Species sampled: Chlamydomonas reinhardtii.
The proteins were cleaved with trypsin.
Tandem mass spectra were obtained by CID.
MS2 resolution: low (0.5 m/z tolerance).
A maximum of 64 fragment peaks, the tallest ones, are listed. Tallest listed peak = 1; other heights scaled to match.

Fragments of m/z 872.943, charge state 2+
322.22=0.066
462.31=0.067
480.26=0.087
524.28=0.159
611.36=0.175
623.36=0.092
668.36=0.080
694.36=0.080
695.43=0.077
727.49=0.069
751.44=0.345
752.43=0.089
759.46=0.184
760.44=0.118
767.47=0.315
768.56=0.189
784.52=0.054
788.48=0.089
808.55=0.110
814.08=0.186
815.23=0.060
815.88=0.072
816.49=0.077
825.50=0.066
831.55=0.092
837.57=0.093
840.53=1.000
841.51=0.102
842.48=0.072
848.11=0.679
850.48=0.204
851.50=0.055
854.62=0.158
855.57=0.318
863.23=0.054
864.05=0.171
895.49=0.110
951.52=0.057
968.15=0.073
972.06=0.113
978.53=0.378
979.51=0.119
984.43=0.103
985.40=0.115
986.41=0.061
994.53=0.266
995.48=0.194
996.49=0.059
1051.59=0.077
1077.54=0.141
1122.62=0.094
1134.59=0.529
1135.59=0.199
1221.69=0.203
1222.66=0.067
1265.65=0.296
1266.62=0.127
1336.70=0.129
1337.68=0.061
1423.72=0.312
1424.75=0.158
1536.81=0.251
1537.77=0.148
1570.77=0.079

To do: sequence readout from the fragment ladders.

Precursor m/z 872.943, charge 2+, neutral mass 1743.871 Da.

y ladder as read from the C-terminus, with water plus a proton (19.018) as the base:
y(n) 524.28: +505.26 = an open gap
y(n) 623.36: +99.08 = V
y(n) 694.36: +71.00 = A
y(n) 751.44: +57.08 = G
y(n) 850.48: +99.04 = V
y(n) 978.53: +128.05 = K/Q
y(n) 1077.54: +99.01 = V
y(n) 1134.59: +57.05 = G
y(n) 1265.65: +131.06 = M
y(n) 1336.70: +71.05 = A
y(n) 1423.72: +87.02 = S
y(n) 1536.81: +113.09 = L/I
Delta (MH+ - last y): 208.07 = perhaps A + H (order unknown)

b series | from N-terminus | start H+ (1.007):
b(n) 322.22: +321.21 = an open gap
b(n) 480.26: +158.04 = perhaps A + S, or G + T (order unknown)
b(n) 611.36: +131.10 = M
b(n) 668.36: +57.00 = G
b(n) 767.47: +99.11 = V
b(n) 895.49: +128.02 = K/Q
b(n) 994.53: +99.04 = V
b(n) 1051.59: +57.06 = G
b(n) 1122.62: +71.03 = A
b(n) 1221.69: +99.07 = V
b(n) 1570.77: +349.08 = perhaps W + Y (order unknown)
Remainder from the last b ion to MH+ minus water: 156.10 = R

So far the sequence reads <gap 208.07>LSAMGV(K/Q)VGAV<gap 349.08>R, with masses in place of the unread parts. Read L as L or I.

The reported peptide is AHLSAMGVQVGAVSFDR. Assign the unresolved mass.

208.07 Da is AH, whose residues add up to 208.096.
349.08 Da is SFD, whose residues add up to 349.127.
Whole peptide: calculated 1743.873 Da, measured 1743.871.

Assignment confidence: confident
Peaks accounted for:
| m/z | ion |
|---|---|
| 524.28 | y4 |
| 623.36 | y5 |
| 694.36 | y6 |
| 751.44 | y7 |
| 850.48 | y8 |
| 978.53 | y9 |
| 1077.54 | y10 |
| 1134.59 | y11 |
| 1265.65 | y12 |
| 1336.70 | y13 |
| 1423.72 | y14 |
| 1536.81 | y15 |
| 837.57 | y16^2 |
| 322.22 | b3 |
| 480.26 | b5 |
| 611.36 | b6 |
| 668.36 | b7 |
| 767.47 | b8 |
| 895.49 | b9 |
| 994.53 | b10 |
| 1051.59 | b11 |
| 1122.62 | b12 |
| 1221.69 | b13 |
| 1570.77 | b16 |
| 462.31 | b5-H2O |
| 864.05 | p-H2O^2 |
| 752.43 | y7 isotope |
| 768.56 | b8 isotope |
| 851.50 | y8 isotope |
| 979.51 | y9 isotope |
| 995.48 | b10 isotope |
| 1135.59 | y11 isotope |
| 1222.66 | b13 isotope |
| 1266.62 | y12 isotope |
| 1337.68 | y13 isotope |
| 1424.75 | y14 isotope |
| 1537.77 | y15 isotope |